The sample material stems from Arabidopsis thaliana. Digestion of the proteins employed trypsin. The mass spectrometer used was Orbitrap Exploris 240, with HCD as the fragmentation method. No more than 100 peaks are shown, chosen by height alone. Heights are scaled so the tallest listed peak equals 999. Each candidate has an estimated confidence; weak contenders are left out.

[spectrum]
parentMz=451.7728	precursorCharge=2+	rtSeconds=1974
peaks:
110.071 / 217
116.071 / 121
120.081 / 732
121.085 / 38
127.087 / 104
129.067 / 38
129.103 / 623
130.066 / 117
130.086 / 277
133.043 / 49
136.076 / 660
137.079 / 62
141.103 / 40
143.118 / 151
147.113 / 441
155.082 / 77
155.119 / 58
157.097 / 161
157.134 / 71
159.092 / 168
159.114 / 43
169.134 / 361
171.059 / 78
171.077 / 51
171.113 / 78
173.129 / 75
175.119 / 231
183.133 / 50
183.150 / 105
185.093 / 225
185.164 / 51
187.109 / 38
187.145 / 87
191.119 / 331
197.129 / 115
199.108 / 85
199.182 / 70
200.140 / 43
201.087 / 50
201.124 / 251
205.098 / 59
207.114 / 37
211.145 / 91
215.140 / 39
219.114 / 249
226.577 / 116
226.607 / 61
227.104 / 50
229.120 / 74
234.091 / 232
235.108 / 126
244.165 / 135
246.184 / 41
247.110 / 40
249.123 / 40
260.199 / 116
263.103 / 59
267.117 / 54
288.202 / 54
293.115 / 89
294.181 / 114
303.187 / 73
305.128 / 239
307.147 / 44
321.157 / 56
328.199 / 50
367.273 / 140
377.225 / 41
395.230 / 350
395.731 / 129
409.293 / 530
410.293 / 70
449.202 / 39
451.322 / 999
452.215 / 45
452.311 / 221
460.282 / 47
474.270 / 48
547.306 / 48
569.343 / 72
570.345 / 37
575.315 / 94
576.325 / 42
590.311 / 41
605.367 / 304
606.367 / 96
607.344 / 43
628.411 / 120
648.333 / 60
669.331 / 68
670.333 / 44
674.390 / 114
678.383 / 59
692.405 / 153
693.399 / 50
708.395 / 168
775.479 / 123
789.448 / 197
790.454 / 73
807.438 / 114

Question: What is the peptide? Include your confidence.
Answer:
#1 IPSPIFTK - 98%

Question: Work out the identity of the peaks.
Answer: 147.113 (y1), 605.367 (y5), 303.187 (y5^2), 692.405 (y6), 789.448 (y7), 211.145 (b2), 395.230 (b4), 129.103 (y1-18), 130.086 (y1-17), 294.181 (y5-18^2), 674.390 (y6-18), 183.150 (a2), 120.081 (F immonium), 121.085 (F immonium M+1), 606.367 (y5 M+1), 790.454 (y7 M+1)

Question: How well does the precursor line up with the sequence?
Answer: The theoretical m/z is 451.7709, which gives an error of +4.1 ppm.

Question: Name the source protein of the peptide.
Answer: Protein TIC 214 (TIC214, P56785), residues 243 to 250 (not unique: other genes encoding it, 2).

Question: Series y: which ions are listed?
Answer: y1, y5, y6 and y7.

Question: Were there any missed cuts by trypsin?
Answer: Zero.